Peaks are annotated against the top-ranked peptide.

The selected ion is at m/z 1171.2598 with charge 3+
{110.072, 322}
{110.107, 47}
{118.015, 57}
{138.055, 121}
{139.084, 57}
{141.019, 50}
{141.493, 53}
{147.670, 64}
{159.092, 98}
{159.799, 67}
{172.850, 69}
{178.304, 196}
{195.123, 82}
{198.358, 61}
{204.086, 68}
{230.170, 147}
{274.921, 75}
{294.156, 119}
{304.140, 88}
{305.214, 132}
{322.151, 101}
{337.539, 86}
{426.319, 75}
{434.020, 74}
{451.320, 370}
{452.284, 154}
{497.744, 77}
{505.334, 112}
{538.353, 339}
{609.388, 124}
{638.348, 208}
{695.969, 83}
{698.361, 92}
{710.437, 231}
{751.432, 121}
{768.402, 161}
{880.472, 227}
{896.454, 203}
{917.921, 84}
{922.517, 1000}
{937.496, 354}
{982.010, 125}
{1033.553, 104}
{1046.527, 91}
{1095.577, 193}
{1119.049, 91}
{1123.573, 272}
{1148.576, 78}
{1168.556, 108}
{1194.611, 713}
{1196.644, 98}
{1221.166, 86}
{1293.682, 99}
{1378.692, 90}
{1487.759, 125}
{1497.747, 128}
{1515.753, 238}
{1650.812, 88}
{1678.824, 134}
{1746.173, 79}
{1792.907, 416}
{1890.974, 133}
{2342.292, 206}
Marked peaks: y6 (922.517), b8 (1194.611), y1 (451.320), b6 (937.496), y2 (538.353), imm H (110.072), b7 (1123.573), b11 (1515.753), y4 (710.437), b5 (880.472), b3 (638.348), b13^2 (896.454), a7 (1095.577), b1 (452.284), b12 (1678.824), b14 (1890.974), whole tag (305.214), b11-18 (1497.747), a11 (1487.759), y3 (609.388), b4 (751.432), y7-17 (1033.553), int(PSH) (322.151), imm W (159.092), b10 (1378.692), int(PSH-18) (304.140)
Leading candidate: [+304.2071]-FGELEGWAPSHYLVAEENQQPDTASK[+304.2071] (confidence 0.99)
PTMs: a TMTpro tag on the N-terminus and a TMTpro tag on K26
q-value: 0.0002
Taxon: Mus musculus
Order not shown by the fragments: G2-E3, P9-S10, A15-Q20, P21-D22

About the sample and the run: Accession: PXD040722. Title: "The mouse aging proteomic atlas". Sample from Mus musculus. Sample conditions: strain: C57BL/6J; genotype: wild type; mixed in run: ages 6, 15, 24 and 30 months. Proteolysis: trypsin. Acquired on Orbitrap Fusion Lumos.